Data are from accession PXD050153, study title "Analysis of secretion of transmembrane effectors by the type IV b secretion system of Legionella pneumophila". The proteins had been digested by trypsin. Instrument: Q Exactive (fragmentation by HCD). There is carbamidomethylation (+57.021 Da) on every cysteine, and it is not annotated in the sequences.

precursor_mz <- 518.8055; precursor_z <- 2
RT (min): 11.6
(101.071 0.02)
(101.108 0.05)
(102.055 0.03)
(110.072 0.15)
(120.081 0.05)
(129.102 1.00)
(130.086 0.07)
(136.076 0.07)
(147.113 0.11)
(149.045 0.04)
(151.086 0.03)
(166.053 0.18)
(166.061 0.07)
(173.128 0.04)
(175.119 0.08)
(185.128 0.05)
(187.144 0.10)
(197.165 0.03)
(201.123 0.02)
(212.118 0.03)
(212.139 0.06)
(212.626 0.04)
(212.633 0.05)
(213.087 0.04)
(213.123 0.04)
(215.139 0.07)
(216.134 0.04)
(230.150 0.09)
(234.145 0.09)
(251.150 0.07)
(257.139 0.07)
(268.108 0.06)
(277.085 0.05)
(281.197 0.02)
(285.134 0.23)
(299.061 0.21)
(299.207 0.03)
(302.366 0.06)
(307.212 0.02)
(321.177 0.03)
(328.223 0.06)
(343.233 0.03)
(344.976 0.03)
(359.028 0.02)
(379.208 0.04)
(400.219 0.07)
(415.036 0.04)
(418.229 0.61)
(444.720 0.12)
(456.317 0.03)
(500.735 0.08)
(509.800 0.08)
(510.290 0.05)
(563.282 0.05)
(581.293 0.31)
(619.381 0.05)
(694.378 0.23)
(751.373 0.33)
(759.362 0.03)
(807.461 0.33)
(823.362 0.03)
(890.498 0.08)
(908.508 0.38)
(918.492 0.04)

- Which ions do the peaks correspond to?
  147.11 = y_1; 234.15 = y_2; 321.18 = y_3; 418.23 = y_4; 581.29 = y_5; 694.38 = y_6; 807.46 = y_7; 908.51 = y_8; 230.15 = b_2; 343.23 = b_3; 456.32 = b_4; 619.38 = b_5; 890.50 = b_8; 129.10 = y_1-18; 130.09 = y_1-17; 216.13 = y_2-18; 400.22 = y_4-18; 563.28 = y_5-18; 212.14 = b_2-18; 213.12 = b_2-17; 101.11 = a_1; 509.80 = p-18^2+; 510.29 = p-17^2+; 187.14 = int(TI-28); 215.14 = int(TI); 328.22 = int(TII); 136.08 = immonium Y

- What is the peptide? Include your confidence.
  KTIIYPSSK
Probability: 99%
Also possible: none found

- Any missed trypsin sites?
  Count: 1. Location: after K1.

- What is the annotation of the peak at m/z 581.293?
  Ion: y_5. m/z: 581.293. Corresponds to the last 5 residues (YPSSK), charge 1+.

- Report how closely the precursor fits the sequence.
  By calculation the m/z is 518.8055, which means an error of 0.0 ppm.